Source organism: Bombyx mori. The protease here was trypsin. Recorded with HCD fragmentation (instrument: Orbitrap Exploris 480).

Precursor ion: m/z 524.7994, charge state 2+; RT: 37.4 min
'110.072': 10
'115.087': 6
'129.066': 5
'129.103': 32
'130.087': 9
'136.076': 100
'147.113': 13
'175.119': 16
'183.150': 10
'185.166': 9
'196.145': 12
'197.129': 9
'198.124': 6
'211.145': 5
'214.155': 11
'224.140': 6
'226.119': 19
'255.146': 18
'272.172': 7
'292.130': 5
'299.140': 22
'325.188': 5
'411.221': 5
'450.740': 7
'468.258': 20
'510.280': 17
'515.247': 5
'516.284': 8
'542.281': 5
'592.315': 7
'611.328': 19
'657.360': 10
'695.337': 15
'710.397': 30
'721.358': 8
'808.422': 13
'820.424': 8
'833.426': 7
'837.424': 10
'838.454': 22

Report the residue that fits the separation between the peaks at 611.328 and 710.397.
The gap amounts to 99.069; the matching residue is valine (V) at residue mass 99.068.

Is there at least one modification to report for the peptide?
None to report.

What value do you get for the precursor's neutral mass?
Neutral mass = 2 × (m/z − 1.00728) = 1047.584 Da.

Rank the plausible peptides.
LPQVTPHTR
Match probability: 99%

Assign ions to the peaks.
y1 175.119, y4 510.280, y5 611.328, y6 710.397, y7 838.454, y8 2+ 468.258, b2 211.145, y7-NH3 2+ 411.221, a2 183.150, p-NH3 2+ 516.284, int PQV 325.188, immonium H 110.072

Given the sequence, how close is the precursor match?
The mass error is +1.6 ppm, as the calculated m/z is 524.7985.